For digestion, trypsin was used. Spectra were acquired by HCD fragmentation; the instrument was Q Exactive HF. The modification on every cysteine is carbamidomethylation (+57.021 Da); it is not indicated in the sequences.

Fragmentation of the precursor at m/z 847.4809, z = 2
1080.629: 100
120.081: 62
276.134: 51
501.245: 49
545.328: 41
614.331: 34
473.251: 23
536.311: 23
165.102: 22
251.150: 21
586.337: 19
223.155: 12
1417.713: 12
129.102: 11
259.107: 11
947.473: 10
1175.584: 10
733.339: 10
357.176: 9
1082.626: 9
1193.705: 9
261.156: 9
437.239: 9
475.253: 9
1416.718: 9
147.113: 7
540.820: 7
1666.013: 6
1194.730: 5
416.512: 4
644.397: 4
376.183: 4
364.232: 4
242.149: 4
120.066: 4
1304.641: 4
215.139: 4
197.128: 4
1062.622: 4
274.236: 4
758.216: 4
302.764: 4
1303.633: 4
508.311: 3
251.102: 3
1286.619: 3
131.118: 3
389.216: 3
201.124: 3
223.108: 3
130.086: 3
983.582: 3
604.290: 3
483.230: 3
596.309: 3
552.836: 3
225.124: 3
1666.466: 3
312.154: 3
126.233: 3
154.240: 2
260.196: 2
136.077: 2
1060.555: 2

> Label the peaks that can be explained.
1080.629 y10
501.245 b4
545.328 y5
614.331 b5
473.251 a4
536.311 int. PPEIV
586.337 a5
129.102 y1-H2O
1193.705 y11
437.239 int. LPPE
147.113 y1
540.820 y10++
644.397 y6
364.232 int. LHL
1062.622 y10-H2O
251.102 b2
223.108 a2
130.086 y1-NH3
983.582 y9
483.230 b4-H2O
596.309 b5-H2O
260.196 y2
136.077 immonium Y

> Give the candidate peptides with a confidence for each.
SYLHLPPEIVPSTLK, 0.99
Likely interfering peptide: FQIQDITIEEVDNK (2+), giving y2 261.156, b2 276.134, y3 376.183, b3 389.216, y4 475.253, y5 604.290, y6 733.339, y8 947.473, y9 1060.555, y10 1175.584, y11 1303.633, y12 1416.718